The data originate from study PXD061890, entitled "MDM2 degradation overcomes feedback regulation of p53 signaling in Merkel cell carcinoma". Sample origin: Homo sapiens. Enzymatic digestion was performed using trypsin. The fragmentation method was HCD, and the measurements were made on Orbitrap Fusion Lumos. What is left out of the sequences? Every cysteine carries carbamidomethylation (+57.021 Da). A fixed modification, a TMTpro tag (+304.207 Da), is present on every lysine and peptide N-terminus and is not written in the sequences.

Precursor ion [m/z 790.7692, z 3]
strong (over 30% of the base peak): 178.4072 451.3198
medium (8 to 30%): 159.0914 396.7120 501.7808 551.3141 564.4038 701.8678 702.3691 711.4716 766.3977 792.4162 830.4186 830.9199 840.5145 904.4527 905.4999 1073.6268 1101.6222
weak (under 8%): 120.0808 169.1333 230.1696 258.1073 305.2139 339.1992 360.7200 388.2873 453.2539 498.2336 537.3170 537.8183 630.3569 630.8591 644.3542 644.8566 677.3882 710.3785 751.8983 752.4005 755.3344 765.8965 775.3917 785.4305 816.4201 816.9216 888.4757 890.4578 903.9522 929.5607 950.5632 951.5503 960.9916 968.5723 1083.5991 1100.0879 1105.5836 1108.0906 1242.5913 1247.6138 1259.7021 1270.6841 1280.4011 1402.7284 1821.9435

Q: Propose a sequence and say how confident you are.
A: RTDDIPVWDQEFLK
Estimated confidence: 0.99

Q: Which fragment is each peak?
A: {"120.0808": "imm(F)", "159.0914": "imm(W)", "258.1073": "int. QE", "305.2139": "intact tag", "339.1992": "b3(2+)", "396.7120": "b4(2+)", "451.3198": "y1", "453.2539": "b5(2+)", "498.2336": "int. PVWD", "501.7808": "b6(2+)", "551.3141": "b7(2+)", "564.4038": "y2", "644.3542": "b8(2+)", "644.8566": "b8(2+)+i", "677.3882": "b3", "701.8678": "b9(2+)", "702.3691": "b9(2+)+i", "711.4716": "y3", "755.3344": "int. PVWDQE", "765.8965": "b10(2+)", "766.3977": "b10(2+)+i", "775.3917": "b4-17", "792.4162": "b4", "830.4186": "b11(2+)", "830.9199": "b11(2+)+i", "840.5145": "y4", "888.4757": "b5-17", "903.9522": "b12(2+)", "904.4527": "b12(2+)+i", "905.4999": "b5", "950.5632": "y5-18", "951.5503": "y5-17", "968.5723": "y5", "1073.6268": "a7", "1083.5991": "y6", "1101.6222": "b7", "1270.6841": "b8-17", "1402.7284": "b9"}

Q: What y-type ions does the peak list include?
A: y1, y2, y3, y4, y5 and y6.

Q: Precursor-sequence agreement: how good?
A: Calculated m/z: 790.7698; error: -0.8 ppm.

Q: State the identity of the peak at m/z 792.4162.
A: The ion observed at m/z 792.4162 is b4. It represents the first 4 residues (RTDD), charge 1+.